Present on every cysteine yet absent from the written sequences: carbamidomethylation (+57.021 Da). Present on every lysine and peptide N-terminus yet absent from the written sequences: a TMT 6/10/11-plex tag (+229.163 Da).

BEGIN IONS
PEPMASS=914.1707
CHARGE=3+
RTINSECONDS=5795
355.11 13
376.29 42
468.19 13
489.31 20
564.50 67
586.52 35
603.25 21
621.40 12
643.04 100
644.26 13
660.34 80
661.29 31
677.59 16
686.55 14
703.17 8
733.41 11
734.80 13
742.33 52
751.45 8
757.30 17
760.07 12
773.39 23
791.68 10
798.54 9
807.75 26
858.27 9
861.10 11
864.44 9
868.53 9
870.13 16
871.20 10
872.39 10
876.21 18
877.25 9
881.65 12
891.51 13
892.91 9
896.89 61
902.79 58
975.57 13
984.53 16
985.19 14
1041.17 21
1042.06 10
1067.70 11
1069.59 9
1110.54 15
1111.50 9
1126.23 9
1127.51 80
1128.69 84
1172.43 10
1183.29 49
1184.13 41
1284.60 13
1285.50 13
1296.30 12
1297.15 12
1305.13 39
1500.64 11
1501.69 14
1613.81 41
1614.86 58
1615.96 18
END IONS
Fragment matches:
  376.29 y1 +K
  489.31 y2 +L
  603.25 y3 +N
  660.34 y4 +G
  773.39 y5 +I
  902.79 y6 +E
  1127.51 y8 +PQ
  564.50 y8 2+
  757.30 b4
  872.39 b5 +D
  1284.60 b9
  686.55 b10 2+ +S
  1500.64 b11 +E
  1613.81 b12 +L
  807.75 b12 2+
  984.53 b15 2+ +PQE
  1041.17 b16 2+ +I
  1069.59 b17 2+ +G
  1183.29 b19 2+ +NL
  1110.54 y8-NH3
  798.54 b12-H2O 2+
  975.57 b15-H2O 2+
  661.29 y4 M+1
  1111.50 y8-NH3 M+1
Suggested sequence: DLWLDGNQLSELPQEIGNLK
Conf.: 0.99
PTMs: only the fixed ones; Molecular formula: C117[13C]8H200N28[15N]2O38; Precursor error: +2.0 ppm; Bonds covered: 12 of 19; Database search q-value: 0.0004; Organism: Homo sapiens; Neutral mass: 2739.490 Da

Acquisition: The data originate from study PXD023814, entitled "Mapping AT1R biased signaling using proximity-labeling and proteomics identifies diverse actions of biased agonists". Source organism: Homo sapiens. Conditions of this sample: material: cells (streptavidin-enriched proximity-labeled proteins); genotype: doxycycline-inducible AT1R-APEX overexpression; extract: biotin-streptavidin enrichment; method: TMT multiplexed labeling, Orbitrap. Digest: trypsin. Frag. method: CID. Fragments were measured at unit resolution, so match them within 0.5 m/z.